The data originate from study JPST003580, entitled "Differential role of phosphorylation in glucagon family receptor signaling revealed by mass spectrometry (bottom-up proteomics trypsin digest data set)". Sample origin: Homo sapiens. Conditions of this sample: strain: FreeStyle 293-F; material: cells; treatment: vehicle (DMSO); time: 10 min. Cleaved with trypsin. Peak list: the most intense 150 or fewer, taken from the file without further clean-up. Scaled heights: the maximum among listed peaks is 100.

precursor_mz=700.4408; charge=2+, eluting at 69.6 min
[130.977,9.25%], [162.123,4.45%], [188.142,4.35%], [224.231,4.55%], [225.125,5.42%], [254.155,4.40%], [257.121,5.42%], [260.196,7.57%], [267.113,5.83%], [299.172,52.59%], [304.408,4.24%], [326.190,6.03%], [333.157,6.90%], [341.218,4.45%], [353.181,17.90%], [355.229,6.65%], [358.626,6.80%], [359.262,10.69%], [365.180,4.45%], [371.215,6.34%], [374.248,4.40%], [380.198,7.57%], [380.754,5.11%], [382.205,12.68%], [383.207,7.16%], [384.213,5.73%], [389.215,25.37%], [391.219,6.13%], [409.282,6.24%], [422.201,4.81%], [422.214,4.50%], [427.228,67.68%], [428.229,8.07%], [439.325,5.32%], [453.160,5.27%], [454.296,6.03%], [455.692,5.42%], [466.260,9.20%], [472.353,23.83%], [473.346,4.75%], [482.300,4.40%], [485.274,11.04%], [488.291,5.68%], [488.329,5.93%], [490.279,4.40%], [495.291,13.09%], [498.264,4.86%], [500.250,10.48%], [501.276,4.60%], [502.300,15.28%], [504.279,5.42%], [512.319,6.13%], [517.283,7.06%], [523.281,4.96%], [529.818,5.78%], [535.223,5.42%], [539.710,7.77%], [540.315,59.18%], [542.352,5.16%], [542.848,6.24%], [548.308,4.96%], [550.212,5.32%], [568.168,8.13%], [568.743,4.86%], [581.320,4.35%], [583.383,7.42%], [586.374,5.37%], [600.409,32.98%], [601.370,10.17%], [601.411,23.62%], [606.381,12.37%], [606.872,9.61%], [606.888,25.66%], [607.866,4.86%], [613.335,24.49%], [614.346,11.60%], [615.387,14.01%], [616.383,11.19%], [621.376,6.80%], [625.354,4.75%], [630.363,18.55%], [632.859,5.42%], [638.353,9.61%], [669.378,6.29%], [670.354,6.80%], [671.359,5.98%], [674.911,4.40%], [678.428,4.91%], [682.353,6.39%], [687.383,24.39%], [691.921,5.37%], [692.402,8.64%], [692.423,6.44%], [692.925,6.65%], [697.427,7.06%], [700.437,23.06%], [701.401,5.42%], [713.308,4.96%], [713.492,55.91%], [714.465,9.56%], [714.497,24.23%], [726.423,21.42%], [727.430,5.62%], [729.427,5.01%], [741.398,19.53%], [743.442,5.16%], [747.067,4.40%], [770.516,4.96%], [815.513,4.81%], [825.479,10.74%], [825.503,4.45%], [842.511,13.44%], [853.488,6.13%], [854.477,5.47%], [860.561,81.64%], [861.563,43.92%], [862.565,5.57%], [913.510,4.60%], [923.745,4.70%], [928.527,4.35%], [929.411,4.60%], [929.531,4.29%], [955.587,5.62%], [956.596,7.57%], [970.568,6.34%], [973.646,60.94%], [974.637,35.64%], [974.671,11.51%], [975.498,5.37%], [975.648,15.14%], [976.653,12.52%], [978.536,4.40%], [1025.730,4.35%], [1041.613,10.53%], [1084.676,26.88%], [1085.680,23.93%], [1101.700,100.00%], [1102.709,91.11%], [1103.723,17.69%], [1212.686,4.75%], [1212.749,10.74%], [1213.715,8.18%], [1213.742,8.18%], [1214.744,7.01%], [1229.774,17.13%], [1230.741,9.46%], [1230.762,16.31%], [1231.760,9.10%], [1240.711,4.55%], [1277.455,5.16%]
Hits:
1. (cam)-LQQLFIQLVLK: 0.90
Monoisotopic mass: 1398.8599 Da
Share of listed intensity explained: 54%
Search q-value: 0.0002
Protein match: Unconventional myosin-Id (MYO1D, O94832)
Protein positions: 407-417
Order not fixed by the main ion series: L10-K11
Fragment ions:
260.196 → y2
299.172 → b2
341.218 → internal QLV
359.262 → y3
427.228 → b3
428.229 → b3 isotope
472.353 → y4
502.300 → internal QLFI
512.319 → a4
523.281 → b4-NH3
540.315 → b4
542.848 → y9-NH3(2+)
583.383 → y5-NH3
600.409 → y5
601.411 → y5 isotope
606.872 → y10-NH3(2+)
615.387 → y10(2+)
669.378 → b5-H2O
670.354 → b5-NH3
671.359 → b5-NH3 isotope
687.383 → b5
691.921 → prec-NH3(2+)
692.423 → prec-NH3(2+) isotope
692.925 → prec-NH3(2+) 2nd isotope
700.437 → prec(2+)
713.492 → y6
714.497 → y6 isotope
860.561 → y7
861.563 → y7 isotope
862.565 → y7 2nd isotope
928.527 → b7
929.531 → b7 isotope
973.646 → y8
1041.613 → b8
1084.676 → y9-NH3
1085.680 → y9-NH3 isotope
1101.700 → y9
1102.709 → y9 isotope
1212.749 → y10-NH3
1213.742 → y10-NH3 isotope
1214.744 → y10-NH3 2nd isotope
1229.774 → y10